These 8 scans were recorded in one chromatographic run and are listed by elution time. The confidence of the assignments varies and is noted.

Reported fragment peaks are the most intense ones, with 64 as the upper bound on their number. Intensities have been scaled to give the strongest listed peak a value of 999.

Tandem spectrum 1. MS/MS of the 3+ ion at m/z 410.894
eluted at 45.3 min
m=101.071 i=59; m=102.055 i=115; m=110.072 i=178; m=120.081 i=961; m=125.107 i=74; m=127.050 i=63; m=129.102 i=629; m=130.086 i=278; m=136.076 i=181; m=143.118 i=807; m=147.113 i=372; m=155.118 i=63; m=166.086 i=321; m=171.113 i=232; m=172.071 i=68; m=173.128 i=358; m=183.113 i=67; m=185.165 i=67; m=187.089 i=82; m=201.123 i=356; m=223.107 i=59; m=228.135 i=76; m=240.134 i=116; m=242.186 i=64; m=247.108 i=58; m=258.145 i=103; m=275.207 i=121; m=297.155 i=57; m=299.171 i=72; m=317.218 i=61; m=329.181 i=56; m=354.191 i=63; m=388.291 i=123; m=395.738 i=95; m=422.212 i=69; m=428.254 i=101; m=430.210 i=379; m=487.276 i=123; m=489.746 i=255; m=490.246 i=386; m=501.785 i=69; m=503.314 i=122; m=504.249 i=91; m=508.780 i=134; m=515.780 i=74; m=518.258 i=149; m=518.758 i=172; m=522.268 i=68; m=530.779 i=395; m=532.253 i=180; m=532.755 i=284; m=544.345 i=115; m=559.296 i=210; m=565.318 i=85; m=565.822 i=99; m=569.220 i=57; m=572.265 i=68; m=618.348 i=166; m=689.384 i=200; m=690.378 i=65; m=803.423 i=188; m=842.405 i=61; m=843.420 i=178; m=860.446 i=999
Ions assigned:
ion	m/z
y1	147.113
y2	275.207
y3	388.291
y4	503.314
y5	618.348
y6	689.384
y7	803.423
y8	860.446
y9²⁺	487.276
y10²⁺	515.780
y11²⁺	559.296
b2	201.123
b3	258.145
b5	428.254
y1-H2O	129.102
y1-NH3	130.086
y8-NH3	843.420
y8-NH3²⁺	422.212
b2-H2O	183.113
b3-H2O	240.134
a2	173.128
int GIG	228.135
Candidate peptides:
1. LSGIGNADDLKK: 0.99
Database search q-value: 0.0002
Measured neutral mass: 1229.660 Da
Peptide ends: one end was not made by the enzyme
Order not fixed by the main ion series: none

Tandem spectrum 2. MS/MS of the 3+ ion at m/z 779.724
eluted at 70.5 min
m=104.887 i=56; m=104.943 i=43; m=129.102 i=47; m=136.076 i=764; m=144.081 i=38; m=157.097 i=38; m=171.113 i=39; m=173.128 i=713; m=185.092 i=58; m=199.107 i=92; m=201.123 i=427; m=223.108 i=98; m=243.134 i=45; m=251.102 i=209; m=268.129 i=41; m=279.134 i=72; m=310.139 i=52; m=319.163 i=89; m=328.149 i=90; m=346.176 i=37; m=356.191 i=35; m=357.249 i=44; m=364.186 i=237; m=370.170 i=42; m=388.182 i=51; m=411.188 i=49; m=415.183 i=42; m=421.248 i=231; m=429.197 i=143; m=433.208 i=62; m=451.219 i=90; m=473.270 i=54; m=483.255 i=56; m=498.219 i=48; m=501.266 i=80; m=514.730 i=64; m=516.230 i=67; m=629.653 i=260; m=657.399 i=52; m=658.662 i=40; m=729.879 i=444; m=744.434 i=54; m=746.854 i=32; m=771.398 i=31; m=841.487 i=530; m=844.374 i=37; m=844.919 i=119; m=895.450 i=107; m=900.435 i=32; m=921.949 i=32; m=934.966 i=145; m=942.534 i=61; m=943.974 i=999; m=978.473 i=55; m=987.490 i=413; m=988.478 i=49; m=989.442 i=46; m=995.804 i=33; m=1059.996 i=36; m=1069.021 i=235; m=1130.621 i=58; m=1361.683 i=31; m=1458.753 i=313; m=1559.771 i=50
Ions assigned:
ion	m/z
y3	357.249
y6	657.399
y7	744.434
y8	841.487
y8²⁺	421.248
y9	942.534
y11	1130.621
y15	1458.753
y15²⁺	729.879
y17²⁺	844.919
y18²⁺	895.450
y19²⁺	943.974
y20²⁺	987.490
y20³⁺	658.662
y21²⁺	1069.021
b2	201.123
b3	364.186
b4	451.219
y1-H2O	129.102
y16-H2O²⁺	771.398
y19-H2O²⁺	934.966
b3-H2O	346.176
b4-H2O	433.208
a2	173.128
int SP-CO	157.097
int PT-CO	171.113
int SP	185.092
int PT	199.107
int YS-CO	223.108
int YS	251.102
int PTE-H2O	310.139
int PTE	328.149
int SPTE	415.183
int PTET	429.197
imm. Y	136.076
Candidate peptides:
1. SLYSPTETPSGSSTTPSSGRPLK: 0.99
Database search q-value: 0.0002
Measured neutral mass: 2336.150 Da
Peptide ends: one end was not made by the enzyme
Order not fixed by the main ion series: S1-L2, E7-T8, P9-S12, S13-T14, S18-R20, P21-K23

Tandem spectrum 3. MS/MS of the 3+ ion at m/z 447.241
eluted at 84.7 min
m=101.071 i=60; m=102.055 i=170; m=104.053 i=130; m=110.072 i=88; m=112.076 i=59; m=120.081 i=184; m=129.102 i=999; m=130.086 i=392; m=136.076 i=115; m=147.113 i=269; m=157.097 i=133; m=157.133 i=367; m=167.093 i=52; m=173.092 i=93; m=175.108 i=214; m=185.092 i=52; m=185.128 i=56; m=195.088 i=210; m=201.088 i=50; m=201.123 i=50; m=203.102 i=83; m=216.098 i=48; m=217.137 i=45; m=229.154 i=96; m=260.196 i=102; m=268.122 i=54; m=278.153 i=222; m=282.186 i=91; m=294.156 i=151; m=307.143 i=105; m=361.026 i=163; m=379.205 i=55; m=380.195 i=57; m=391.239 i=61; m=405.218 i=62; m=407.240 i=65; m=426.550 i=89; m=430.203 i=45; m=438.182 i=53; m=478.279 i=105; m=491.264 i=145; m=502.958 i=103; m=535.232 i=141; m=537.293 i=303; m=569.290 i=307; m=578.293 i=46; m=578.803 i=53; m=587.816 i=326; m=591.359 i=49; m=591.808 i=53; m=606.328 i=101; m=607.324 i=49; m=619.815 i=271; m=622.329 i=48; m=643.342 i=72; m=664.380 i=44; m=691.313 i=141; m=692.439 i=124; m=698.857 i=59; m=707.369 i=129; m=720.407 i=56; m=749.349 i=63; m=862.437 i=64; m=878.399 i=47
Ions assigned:
ion	m/z
y2	278.153
y5	491.264
y7	749.349
y8	862.437
y11²⁺	578.293
b2	185.128
b4	379.205
b5	478.279
b6	591.359
b7	720.407
y11-H2O²⁺	569.290
a2	157.133
int GHV	294.156
int IGHV	407.240
imm. E	102.055
imm. M	104.053
imm. H	110.072
Candidate peptides:
1. AIGHVIEEGGVKM: 0.90
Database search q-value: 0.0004
Measured neutral mass: 1338.701 Da
Peptide ends: one end was not made by the enzyme
Order not fixed by the main ion series: A1-I2, G3-H4, G9-V11, K12-M13

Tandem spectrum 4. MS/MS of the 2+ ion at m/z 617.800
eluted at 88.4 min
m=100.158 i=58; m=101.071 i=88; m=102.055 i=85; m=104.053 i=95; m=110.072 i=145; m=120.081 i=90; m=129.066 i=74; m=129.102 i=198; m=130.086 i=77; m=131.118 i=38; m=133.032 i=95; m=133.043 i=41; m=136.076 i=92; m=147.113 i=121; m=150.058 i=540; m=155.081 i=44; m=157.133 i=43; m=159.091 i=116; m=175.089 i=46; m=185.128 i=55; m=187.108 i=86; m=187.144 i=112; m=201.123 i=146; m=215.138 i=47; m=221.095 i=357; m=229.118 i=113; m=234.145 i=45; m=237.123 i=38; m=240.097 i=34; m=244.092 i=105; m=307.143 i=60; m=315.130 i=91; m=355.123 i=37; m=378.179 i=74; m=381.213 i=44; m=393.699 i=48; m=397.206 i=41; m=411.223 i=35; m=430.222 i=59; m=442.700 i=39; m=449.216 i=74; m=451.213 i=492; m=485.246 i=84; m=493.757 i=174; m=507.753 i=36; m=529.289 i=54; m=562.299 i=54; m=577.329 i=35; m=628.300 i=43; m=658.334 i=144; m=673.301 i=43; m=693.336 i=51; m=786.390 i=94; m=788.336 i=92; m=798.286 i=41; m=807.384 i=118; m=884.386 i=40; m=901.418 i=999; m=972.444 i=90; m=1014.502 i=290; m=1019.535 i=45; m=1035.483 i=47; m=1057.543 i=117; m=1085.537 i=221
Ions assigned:
ion	m/z
y1	147.113
y2	307.143
y3	378.179
y4	449.216
y5	562.299
y6	693.336
y7	807.384
y9	1035.483
b2	129.066
b4	315.130
b7	673.301
b8	786.390
y1-H2O	129.102
y1-NH3	130.086
a2	101.071
imm. M	104.053
imm. C(cam)	133.043
Candidate peptides:
1. AGADINMLAAC[Carbamidomethyl]K: 0.99
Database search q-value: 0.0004
Measured neutral mass: 1233.585 Da
Peptide ends: one end was not made by the enzyme
Order not fixed by the main ion series: A1-G2

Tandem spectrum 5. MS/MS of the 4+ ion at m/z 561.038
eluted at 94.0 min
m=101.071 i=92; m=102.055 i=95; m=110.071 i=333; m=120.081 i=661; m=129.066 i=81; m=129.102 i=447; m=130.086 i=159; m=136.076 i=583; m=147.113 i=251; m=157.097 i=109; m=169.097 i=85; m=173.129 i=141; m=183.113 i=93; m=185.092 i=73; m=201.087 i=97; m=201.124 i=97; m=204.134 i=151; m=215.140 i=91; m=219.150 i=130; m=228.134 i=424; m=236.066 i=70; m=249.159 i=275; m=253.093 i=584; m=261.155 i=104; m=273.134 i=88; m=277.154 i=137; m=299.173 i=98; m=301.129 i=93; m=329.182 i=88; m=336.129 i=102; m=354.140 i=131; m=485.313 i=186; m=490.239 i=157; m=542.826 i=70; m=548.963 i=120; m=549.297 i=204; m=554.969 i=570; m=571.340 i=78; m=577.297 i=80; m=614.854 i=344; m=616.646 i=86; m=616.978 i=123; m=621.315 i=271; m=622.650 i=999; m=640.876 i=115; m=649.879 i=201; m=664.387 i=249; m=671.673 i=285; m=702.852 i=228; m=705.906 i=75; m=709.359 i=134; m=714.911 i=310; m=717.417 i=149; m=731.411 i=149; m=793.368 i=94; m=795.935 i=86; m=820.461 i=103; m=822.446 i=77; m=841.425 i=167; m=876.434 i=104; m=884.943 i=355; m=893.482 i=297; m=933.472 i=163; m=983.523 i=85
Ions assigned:
ion	m/z
y1	147.113
y2	204.134
y7	577.297
y9	793.368
y16²⁺	841.425
y17²⁺	884.943
y18²⁺	933.472
y18³⁺	622.650
y19³⁺	671.673
b2	129.066
b3	228.134
y1-H2O	129.102
y1-NH3	130.086
y17-NH3²⁺	876.434
a2	101.071
imm. E	102.055
imm. F	120.081
imm. Y	136.076
Candidate peptides:
1. AGVFPSNYVRLKDSEGSGTAGK as its M+1 isotope: 0.90
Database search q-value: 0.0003
Measured neutral mass: 2240.123 Da (M+1 peak)
Order not fixed by the main ion series: A1-G2, N7-D13, S14-E15, G16-A20

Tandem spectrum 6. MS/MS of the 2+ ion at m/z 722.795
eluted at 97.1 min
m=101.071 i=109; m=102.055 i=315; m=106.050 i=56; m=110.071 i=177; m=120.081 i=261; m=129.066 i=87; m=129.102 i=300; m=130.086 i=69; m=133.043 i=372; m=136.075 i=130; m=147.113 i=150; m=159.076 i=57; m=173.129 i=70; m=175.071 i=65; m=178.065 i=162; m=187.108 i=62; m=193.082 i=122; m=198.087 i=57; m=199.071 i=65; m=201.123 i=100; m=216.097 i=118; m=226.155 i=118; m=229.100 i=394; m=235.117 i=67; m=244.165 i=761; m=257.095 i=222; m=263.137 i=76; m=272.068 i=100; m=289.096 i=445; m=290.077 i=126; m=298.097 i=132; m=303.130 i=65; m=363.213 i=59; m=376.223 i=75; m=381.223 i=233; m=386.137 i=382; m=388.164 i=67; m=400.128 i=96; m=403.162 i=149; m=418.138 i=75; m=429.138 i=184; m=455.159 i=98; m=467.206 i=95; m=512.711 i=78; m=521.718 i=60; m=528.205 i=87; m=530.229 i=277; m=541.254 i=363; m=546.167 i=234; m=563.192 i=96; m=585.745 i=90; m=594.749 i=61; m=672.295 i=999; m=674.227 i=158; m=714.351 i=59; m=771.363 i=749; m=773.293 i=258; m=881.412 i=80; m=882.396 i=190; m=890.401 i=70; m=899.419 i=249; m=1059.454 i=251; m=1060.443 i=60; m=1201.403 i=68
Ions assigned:
ion	m/z
y1	147.113
y2	244.165
y3	381.223
y4	541.254
y5	672.295
y6	771.363
y7	899.419
y8	1059.454
y8²⁺	530.229
y9²⁺	594.749
b2	257.095
b3	386.137
b4	546.167
b5	674.227
b6	773.293
y1-H2O	129.102
y1-NH3	130.086
y2-H2O	226.155
y3-H2O	363.213
y7-NH3	882.396
y8-NH3²⁺	521.718
y9-H2O²⁺	585.745
a2	229.100
int HP	235.117
int EC[Carbamidomethyl]-H2O	272.068
int C[Carbamidomethyl]Q	289.096
int EC[Carbamidomethyl]	290.077
int C[Carbamidomethyl]H	298.097
int C[Carbamidomethyl]QV	388.164
int EC[Carbamidomethyl]Q-H2O	400.128
int LEC[Carbamidomethyl]	403.162
int EC[Carbamidomethyl]Q	418.138
int MC[Carbamidomethyl]H	429.138
int VMC[Carbamidomethyl]H	528.205
imm. Q	101.071
imm. E	102.055
imm. H	110.071
imm. C(cam)	133.043
Candidate peptides:
1. C[Pyro-carbamidomethyl]LEC[Carbamidomethyl]QVMC[Carbamidomethyl]HPK: 0.75
2. other: 0.25
Measured neutral mass: 1443.575 Da

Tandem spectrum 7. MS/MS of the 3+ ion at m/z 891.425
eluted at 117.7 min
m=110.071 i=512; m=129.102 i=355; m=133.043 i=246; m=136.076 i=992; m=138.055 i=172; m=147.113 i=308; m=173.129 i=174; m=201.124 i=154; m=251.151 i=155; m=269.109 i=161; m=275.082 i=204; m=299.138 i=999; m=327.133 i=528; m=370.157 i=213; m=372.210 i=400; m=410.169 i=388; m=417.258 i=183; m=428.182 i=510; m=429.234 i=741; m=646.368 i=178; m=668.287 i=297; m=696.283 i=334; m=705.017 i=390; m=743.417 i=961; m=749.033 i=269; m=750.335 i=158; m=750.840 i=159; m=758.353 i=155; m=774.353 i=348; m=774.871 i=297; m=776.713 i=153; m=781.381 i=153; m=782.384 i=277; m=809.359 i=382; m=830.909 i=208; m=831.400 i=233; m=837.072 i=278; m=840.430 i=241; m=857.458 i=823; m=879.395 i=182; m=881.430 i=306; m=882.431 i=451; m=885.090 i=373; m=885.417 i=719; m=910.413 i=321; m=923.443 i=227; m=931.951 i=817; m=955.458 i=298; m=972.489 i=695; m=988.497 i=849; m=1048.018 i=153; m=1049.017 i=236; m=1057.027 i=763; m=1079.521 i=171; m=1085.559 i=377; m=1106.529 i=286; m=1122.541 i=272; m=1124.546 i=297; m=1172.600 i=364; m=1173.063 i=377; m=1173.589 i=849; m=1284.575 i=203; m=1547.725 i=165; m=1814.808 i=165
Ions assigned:
ion	m/z
y1	147.113
y3	417.258
y5	646.368
y6	743.417
y6²⁺	372.210
y7	857.458
y7²⁺	429.234
y8	972.489
y9	1085.559
y10	1172.600
y13	1547.725
y14²⁺	830.909
y15²⁺	881.430
y16²⁺	931.951
y17²⁺	988.497
y18²⁺	1057.027
y19²⁺	1122.541
y20²⁺	1173.063
y20³⁺	782.384
b2	327.133
b3	428.182
b5	696.283
b6	809.359
b7	910.413
b9	1124.546
b10	1284.575
b12²⁺	750.335
b15	1814.808
y1-H2O	129.102
y7-NH3	840.430
y8-NH3	955.458
y16-NH3²⁺	923.443
y18-H2O²⁺	1048.018
b3-H2O	410.169
b9-H2O	1106.529
a2	299.138
a5	668.287
precursor-H2O³⁺	885.090
precursor-NH3³⁺	885.417
int SL-CO	173.129
int SL	201.124
int HL	251.151
int MH	269.109
int C[Carbamidomethyl]N	275.082
int TMH	370.157
imm. H	110.071
imm. C(cam)	133.043
imm. Y	136.076
b12²⁺ isotope	750.840
Candidate peptides:
1. YYTMHLTTLC[Carbamidomethyl]NTSLDNPTQRNK as its M+1 isotope: 0.99
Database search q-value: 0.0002
Measured neutral mass: 2671.253 Da (M+1 peak)
Order not fixed by the main ion series: N11-T12, T18-Q19, R20-N21

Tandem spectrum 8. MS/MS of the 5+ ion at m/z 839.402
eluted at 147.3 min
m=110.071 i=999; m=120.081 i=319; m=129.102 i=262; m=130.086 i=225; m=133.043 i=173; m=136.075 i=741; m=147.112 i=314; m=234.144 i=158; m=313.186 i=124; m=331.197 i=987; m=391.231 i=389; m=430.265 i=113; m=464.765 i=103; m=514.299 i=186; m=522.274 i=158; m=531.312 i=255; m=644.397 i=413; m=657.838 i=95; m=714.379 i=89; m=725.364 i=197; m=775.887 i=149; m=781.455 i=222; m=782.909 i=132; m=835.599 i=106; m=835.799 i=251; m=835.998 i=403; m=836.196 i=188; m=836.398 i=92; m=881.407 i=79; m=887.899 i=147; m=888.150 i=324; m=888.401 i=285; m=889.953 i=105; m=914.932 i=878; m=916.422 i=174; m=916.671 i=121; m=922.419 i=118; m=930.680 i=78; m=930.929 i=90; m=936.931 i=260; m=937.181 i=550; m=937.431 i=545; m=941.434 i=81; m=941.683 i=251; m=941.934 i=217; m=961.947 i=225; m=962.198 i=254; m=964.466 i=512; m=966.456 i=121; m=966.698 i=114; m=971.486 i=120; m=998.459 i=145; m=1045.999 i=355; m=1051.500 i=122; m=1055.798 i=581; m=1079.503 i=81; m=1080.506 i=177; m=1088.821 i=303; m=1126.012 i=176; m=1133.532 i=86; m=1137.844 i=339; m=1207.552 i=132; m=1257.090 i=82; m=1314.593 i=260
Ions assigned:
ion	m/z
y1	147.112
y2	234.144
y3	331.197
y4	430.265
y5	531.312
y6	644.397
y7	781.455
y7²⁺	391.231
y8²⁺	464.765
y9²⁺	514.299
y12²⁺	657.838
y13²⁺	714.379
y14²⁺	782.909
y14³⁺	522.274
y16²⁺	889.953
y17²⁺	971.486
y18²⁺	1051.500
y22³⁺	881.407
b13²⁺	725.364
b14²⁺	775.887
b16²⁺	914.932
b17²⁺	964.466
b18²⁺	1045.999
b19²⁺	1126.012
b20²⁺	1207.552
b22²⁺	1314.593
b23³⁺	922.419
b25³⁺	998.459
b27³⁺	1055.798
b28³⁺	1088.821
b29³⁺	1137.844
y1-H2O	129.102
y1-NH3	130.086
y3-H2O	313.186
precursor-H2O⁵⁺	835.599
precursor-NH3⁵⁺	835.799
imm. H	110.071
imm. F	120.081
imm. C(cam)	133.043
imm. Y	136.075
precursor-NH3⁵⁺ isotope	835.998
precursor-NH3⁵⁺ 2nd isotope	836.196
precursor-NH3⁵⁺ 3rd isotope	836.398
Candidate peptides:
1. AGVRTYGFRSPQETYDVYC[Carbamidomethyl]YVDHLDGDVFHLTVPSK as its M+1 isotope: 0.99
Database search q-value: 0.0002
Measured neutral mass: 4191.974 Da (M+1 peak)
Order not fixed by the main ion series: A1-E13, Y15-D16, V21-D22, G26-D27

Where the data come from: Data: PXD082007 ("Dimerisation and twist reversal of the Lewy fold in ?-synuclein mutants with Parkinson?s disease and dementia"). The sample material stems from Homo sapiens. Digest: trypsin. The peptide ions were fragmented by HCD.